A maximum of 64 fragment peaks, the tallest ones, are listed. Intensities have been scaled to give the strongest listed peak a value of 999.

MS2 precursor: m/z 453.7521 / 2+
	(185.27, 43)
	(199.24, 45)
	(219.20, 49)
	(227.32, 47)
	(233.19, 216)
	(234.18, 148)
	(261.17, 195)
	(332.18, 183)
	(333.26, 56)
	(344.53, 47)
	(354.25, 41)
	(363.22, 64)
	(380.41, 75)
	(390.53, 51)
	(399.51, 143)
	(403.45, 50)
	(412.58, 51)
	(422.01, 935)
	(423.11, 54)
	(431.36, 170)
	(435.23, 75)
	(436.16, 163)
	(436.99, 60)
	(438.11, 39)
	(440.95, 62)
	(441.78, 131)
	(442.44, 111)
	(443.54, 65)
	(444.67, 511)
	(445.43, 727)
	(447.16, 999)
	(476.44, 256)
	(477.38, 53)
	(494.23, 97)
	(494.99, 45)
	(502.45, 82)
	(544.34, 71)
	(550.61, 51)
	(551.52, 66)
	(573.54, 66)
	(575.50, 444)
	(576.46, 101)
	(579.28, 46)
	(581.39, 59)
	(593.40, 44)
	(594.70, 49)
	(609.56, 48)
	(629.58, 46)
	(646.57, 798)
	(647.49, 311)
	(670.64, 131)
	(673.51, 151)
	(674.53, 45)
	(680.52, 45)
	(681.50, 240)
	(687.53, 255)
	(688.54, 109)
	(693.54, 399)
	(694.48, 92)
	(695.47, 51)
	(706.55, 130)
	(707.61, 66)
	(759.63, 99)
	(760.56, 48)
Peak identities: 363.22 is y3 | 476.44 is y4 | 575.50 is y5 | 646.57 is y6 | 759.63 is y7 | 261.17 is b2 | 332.18 is b3 | 431.36 is b4 | 544.34 is b5 | 673.51 is b6 | 233.19 is a2 | 444.67 is precursor-H2O(2+) | 477.38 is y4 13C | 576.46 is y5 13C | 647.49 is y6 13C | 674.53 is b6 13C
First choice: M[+15.9949]LAVLESK, 99%
Modifications: oxidation on M1 | Formula: C39H71N9O13S | Precursor mass error: +0.5 ppm | Bonds covered: 6 of 7 | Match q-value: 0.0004 | Neutral mass: 905.490 Da

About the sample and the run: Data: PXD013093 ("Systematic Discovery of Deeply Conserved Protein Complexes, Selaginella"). The sample under study is from Selaginella moellendorffii. Sample conditions: run type: fraction series; material: green tissue; extract: native protein extract, size exclusion chromatography; fraction: SEC fraction 23. The protein sample was treated with trypsin for digestion. Acquired on Orbitrap Fusion Lumos. MS2 resolution: low (0.5 m/z tolerance).